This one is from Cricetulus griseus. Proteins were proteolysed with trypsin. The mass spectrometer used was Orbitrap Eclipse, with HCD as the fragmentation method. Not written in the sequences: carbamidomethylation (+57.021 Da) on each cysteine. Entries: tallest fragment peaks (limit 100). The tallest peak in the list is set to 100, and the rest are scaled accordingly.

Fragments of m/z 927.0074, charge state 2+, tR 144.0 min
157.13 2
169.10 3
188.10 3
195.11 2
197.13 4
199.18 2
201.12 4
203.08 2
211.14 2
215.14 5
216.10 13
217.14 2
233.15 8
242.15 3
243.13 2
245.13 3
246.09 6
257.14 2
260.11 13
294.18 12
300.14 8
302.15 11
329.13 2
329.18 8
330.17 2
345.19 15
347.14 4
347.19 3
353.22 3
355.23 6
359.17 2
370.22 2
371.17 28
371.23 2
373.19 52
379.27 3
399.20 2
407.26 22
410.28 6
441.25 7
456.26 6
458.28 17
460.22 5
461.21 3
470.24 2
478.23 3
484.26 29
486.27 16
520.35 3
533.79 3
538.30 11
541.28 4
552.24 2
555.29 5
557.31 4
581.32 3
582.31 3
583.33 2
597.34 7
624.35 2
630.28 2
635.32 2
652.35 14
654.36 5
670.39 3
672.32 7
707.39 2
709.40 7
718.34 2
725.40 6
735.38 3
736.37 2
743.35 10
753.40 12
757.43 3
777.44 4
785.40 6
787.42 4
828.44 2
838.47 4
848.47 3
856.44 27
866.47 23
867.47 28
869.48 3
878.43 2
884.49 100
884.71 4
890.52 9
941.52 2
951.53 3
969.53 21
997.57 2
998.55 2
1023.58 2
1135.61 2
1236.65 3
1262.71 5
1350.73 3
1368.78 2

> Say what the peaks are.
233.15 -> y2 | 347.19 -> y3 | 478.23 -> y4 | 884.49 -> y8 | 997.57 -> y9 | 302.15 -> b3 | 373.19 -> b4 | 486.27 -> b5 | 583.33 -> b6 | 654.36 -> b7 | 785.40 -> b8 | 856.44 -> b9 | 969.53 -> b10 | 1262.71 -> b13 | 215.14 -> y2-H2O | 329.18 -> y3-H2O | 460.22 -> y4-H2O | 866.47 -> y8-H2O | 867.47 -> y8-NH3 | 345.19 -> a4 | 458.28 -> a5 | 828.44 -> a9 | 941.52 -> a10 | 169.10 -> PA internal | 188.10 -> NT-CO internal | 195.11 -> PP internal | 197.13 -> PV internal | 203.08 -> MA internal | 211.14 -> IP internal | 216.10 -> NT internal | 217.14 -> IM-CO internal | 245.13 -> IM internal | 246.09 -> MN internal | 260.11 -> GMA internal | 294.18 -> PPV internal | 300.14 -> PAM internal | 347.14 -> MNT internal | 353.22 -> AIPA internal | 359.17 -> IMN internal | 371.17 -> PAMA internal | 407.26 -> IPPV internal | 441.25 -> PVIM internal | 484.26 -> PAMAI internal | 538.30 -> PPVIM internal | 555.29 -> PVIMN internal | 652.35 -> PPVIMN internal

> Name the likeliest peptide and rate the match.
IGMAIPAMAIPPVIMNTL
Probability correct: 99%

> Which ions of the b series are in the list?
b3, b4, b5, b6, b7, b8, b9, b10 and b13.

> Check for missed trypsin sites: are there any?
No site was missed.

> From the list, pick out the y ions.
y2, y3, y4, y8 and y9.

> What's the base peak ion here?
Peak m/z 884.49 -> y8: the last 8 residues (PPVIMNTL), charge 1+.